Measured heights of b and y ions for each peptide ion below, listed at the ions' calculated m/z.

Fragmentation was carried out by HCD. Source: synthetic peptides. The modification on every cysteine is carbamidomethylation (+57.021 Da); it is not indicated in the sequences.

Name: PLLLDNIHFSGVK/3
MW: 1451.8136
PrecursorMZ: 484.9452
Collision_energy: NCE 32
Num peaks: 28
147.113 52 y1
211.144 100 b2
246.181 6 y2
303.203 11 y3
324.228 26 b3
337.685 23 y6^2
390.235 33 y4
394.227 5 y7^2
437.312 5 b4
451.248 16 y8^2
458.766 7 b8^2
508.762 33 y9^2
532.300 3 b9^2
537.303 53 y5
552.339 9 b5
565.304 58 y10^2
575.816 2 b10^2
604.327 7 b11^2
621.846 44 y11^2
666.382 9 b6
674.362 69 y6
678.388 14 y12^2
779.466 5 b7
787.446 11 y7
901.489 15 y8
1016.516 40 y9
1129.600 18 y10
1242.684 2 y11

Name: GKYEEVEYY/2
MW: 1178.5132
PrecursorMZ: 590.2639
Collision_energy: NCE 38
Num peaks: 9
182.081 100 y1
186.124 21 b2
345.145 32 y2
349.187 14 b3
478.230 15 b4
607.272 17 b5
706.341 13 b6
835.383 9 b7
998.447 1 b8

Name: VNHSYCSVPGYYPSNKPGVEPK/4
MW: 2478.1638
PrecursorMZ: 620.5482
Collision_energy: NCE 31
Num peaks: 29
147.113 7 y1
187.108 2 y3^2
244.166 38 y2
313.679 4 y6^2
351.178 8 b3
373.208 3 y3
381.155 2 b6^2
424.671 3 b7^2
438.210 6 b4
474.206 3 b8^2
478.264 1 y9^2
511.596 36 y14^3
526.790 23 y10^2
529.298 2 y5
601.273 8 b5
608.322 14 y11^2
626.351 38 y6
689.854 6 y12^2
718.364 15 y13^2
754.446 5 y7
761.304 9 b6
766.891 100 y14^2
848.336 21 b7
868.489 2 y8
947.404 7 b8
955.521 7 y9
1052.573 47 y10
1215.637 6 y11
1378.700 1 y12

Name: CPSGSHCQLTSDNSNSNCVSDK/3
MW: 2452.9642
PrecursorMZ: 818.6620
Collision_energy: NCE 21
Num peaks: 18
349.172 100 y3
457.666 33 b8^2
514.208 100 b9^2
564.732 100 b10^2
608.271 17 y5
665.761 83 b12^2
722.783 67 b13^2
766.299 100 b14^2
809.346 100 y7
823.320 17 b15^2
923.389 67 y8
1010.421 67 y9
1027.408 17 b9
1053.407 67 b19^2
1124.464 17 y10
1154.437 17 b21^2
1326.523 67 y12
1427.570 50 y13

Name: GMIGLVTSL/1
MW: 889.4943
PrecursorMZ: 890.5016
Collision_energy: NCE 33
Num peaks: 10
189.069 11 b2
219.134 16 y2
302.153 17 b3
320.182 17 y3
359.175 100 b4
419.250 5 y4
472.259 54 b5
571.327 18 b6
672.375 7 b7
759.407 4 b8

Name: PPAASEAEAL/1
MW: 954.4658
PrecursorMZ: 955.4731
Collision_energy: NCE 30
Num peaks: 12
132.102 1 y1
195.113 14 b2
266.150 48 b3
337.187 76 b4
424.219 39 b5
553.262 61 b6
619.293 2 y6
624.299 60 b7
690.330 3 y7
753.341 100 b8
824.378 64 b9
858.420 23 y9

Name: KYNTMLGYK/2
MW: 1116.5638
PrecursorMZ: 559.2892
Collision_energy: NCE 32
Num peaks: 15
147.113 52 y1
292.166 16 b2
310.176 23 y2
367.198 54 y3
406.208 4 b3
480.282 32 y4
507.256 4 b4
611.322 18 y5
638.297 7 b5
712.370 25 y6
751.381 5 b6
808.402 18 b7
826.413 84 y7
971.466 12 b8
989.476 100 y8

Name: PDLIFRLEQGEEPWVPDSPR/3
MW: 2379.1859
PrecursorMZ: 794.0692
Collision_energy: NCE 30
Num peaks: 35
175.119 4 y1
213.087 21 b2
272.172 3 y2
286.145 10 y5^2
326.171 20 b3
335.680 1 y6^2
359.204 31 y3
439.255 2 b4
474.231 4 y4
477.246 17 y8^2
492.779 1 b8^2
556.809 1 b9^2
571.283 100 y5
585.319 4 b10^2
586.324 1 b5
649.841 6 b11^2
670.352 24 y6
714.362 10 b12^2
742.425 4 b6
762.888 10 b13^2
855.509 3 b7
856.431 15 y7
897.942 3 y15^2
953.484 49 y8
971.476 11 y16^2
984.551 8 b8
1028.018 9 y17^2
1082.526 4 y9
1084.560 9 y18^2
1112.610 5 b9
1142.074 6 y19^2
1169.631 1 b10
1268.591 2 y11
1298.674 10 b11
1427.717 21 b12